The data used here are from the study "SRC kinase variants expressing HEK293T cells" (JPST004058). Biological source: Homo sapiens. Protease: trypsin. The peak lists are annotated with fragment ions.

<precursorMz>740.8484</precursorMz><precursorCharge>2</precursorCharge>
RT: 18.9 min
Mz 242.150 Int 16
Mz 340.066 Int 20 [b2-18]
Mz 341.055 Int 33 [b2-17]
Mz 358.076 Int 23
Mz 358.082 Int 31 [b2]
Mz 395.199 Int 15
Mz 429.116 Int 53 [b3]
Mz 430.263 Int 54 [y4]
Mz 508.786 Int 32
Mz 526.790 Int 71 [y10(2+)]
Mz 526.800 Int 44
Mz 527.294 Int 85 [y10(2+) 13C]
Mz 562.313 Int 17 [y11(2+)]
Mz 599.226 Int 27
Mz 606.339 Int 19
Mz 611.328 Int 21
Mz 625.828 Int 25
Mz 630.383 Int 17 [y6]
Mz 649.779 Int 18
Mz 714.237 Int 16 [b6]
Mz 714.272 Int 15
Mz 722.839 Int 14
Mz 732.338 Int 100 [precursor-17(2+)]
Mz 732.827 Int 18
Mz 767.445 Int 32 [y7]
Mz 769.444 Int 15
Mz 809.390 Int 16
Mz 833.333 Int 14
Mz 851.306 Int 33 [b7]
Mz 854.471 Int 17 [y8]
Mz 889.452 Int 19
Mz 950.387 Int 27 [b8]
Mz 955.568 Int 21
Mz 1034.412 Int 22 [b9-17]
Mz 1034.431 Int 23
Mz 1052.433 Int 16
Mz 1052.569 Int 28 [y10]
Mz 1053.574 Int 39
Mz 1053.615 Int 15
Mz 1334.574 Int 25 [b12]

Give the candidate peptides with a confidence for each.
Y[+79.9663]NAPTSHVTPSVK
P(correct): 0.99

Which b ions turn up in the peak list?
b2, b3, b6, b7, b8 and b12.